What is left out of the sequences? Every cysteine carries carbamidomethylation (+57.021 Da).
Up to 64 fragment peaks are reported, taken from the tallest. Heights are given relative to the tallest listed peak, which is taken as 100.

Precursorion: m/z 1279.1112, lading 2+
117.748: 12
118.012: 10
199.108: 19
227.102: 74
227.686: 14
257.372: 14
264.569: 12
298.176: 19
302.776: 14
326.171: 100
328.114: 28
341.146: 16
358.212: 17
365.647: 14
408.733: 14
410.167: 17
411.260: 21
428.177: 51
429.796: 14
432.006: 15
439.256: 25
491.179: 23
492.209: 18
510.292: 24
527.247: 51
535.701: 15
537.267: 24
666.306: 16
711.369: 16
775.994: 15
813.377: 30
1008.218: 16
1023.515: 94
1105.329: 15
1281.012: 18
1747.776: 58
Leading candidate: [Formyl]-SNPTVIAVPDDYSFPLFENFEK - 0.25 or S[Formyl]NPTVIAVPDDYSFPLFENFEK - 0.05 or SNPT[Formyl]VIAVPDDYSFPLFENFEK - 0.05
The fragments leave the site open.
Precursor neutral mass: 2556.208 Da
Peaks accounted for, taking the likeliest candidate: PTV internal at 298.176, PDD internal at 328.114, FPL internal at 358.212, b4-H2O at 410.167, PTVI internal at 411.260, b4 at 428.177, PDDY internal at 491.179, b5 at 527.247, y4 at 537.267, y5 at 666.306, b7 at 711.369, y6 at 813.377, y8 at 1023.515, y14 at 1747.776

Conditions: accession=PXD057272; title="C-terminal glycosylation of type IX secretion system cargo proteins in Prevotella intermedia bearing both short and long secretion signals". Sample source (organism): Prevotella intermedia ATCC 25611 = DSM 20706. Sample conditions: strain: ATCC 25611; medium: brain-heart infusion and tryptic soy broth with hemin, vitamin K and cysteine; time: 24 h growth. The protease here was trypsin. Instrument used: Orbitrap Fusion Lumos.